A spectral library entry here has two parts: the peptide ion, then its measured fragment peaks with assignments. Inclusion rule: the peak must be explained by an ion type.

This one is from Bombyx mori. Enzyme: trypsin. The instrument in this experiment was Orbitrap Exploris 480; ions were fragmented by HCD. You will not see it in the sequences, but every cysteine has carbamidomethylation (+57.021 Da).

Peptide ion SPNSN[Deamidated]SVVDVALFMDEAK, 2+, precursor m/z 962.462
157.098 | 100% <a(2)+>
184.109 | 17% <int(PN-CO)>
185.093 | 76% <b(2)+>
201.088 | 17% <int(EA)>
201.125 | 22% <y(2)-NH3+>
202.084 | 20% <int(NS)>
212.104 | 36% <int(PN)>
218.152 | 42% <y(2)+>
281.127 | 26% <b(3)-H2O+>
282.109 | 15% <b(3)-NH3+>
299.137 | 50% <b(3)+>
329.185 | 20% <y(3)-H2O+>
347.194 | 22% <y(3)+>
358.175 | 15% <a(4)+>
368.161 | 18% <b(4)-H2O+>
386.170 | 35% <b(4)+>
462.222 | 44% <y(4)+>
483.182 | 17% <b(5)-H2O+>
501.195 | 37% <b(5)+>
570.215 | 16% <b(6)-H2O+>
588.227 | 22% <b(6)+>
593.264 | 57% <y(5)+>
669.290 | 19% <b(7)-H2O+>
687.303 | 15% <b(7)+>
740.333 | 94% <y(6)+>
853.422 | 61% <y(7)+>
924.456 | 85% <y(8)+>
1023.524 | 52% <y(9)+>
1071.507 | 16% <b(11)+>
1138.553 | 93% <y(10)+>
1237.624 | 90% <y(11)+>
1336.692 | 57% <y(12)+>
1423.726 | 54% <y(13)+>
1538.752 | 56% <y(14)+>
1625.788 | 45% <y(15)+>
1739.836 | 25% <y(16)+>
Match confidence: 0.99

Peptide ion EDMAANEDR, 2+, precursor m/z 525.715
112.088 | 3% <Imm-R-NH3>
115.088 | 6% <int(AA-CO)>
143.082 | 3% <int(AA)>
158.094 | 5% <y(1)-NH3+>
175.091 | 9% <int(MA-CO)>
175.120 | 43% <y(1)+>
186.089 | 3% <int(AN)>
203.087 | 7% <int(MA)>
217.083 | 16% <a(2)+>
219.081 | 5% <int(DM-CO)>
227.068 | 24% <b(2)-H2O+>
244.095 | 3% <int(NE)>
245.078 | 51% <b(2)+>
247.077 | 3% <int(DM)>
273.121 | 4% <y(2)-NH3+>
290.148 | 20% <y(2)+>
358.109 | 42% <b(3)-H2O+>
376.118 | 7% <b(3)+>
419.194 | 10% <y(3)+>
429.144 | 11% <b(4)-H2O+>
516.209 | 9% <y(4)-NH3+>
533.235 | 44% <y(4)+>
586.259 | 3% <y(5)-H2O+>
587.247 | 10% <y(5)-NH3+>
604.273 | 100% <y(5)+>
658.284 | 6% <y(6)-NH3+>
675.311 | 85% <y(6)+>
806.352 | 30% <y(7)+>
921.376 | 7% <y(8)+>
Match confidence: 0.99

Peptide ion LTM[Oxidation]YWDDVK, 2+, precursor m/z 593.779
129.103 | 17% <y(1)-H2O+>
130.087 | 13% <y(1)-NH3+>
136.077 | 100% <Imm-Y>
147.114 | 18% <y(1)+>
159.093 | 19% <Imm-W>
187.146 | 3% <a(2)+>
215.141 | 2% <b(2)+>
246.183 | 4% <y(2)+>
476.239 | 2% <y(4)+>
662.321 | 2% <y(5)+>
825.386 | 4% <y(6)+>
908.417 | 2% <y(7)-CH4SO+>
972.424 | 1% <y(7)+>
Match confidence: 0.99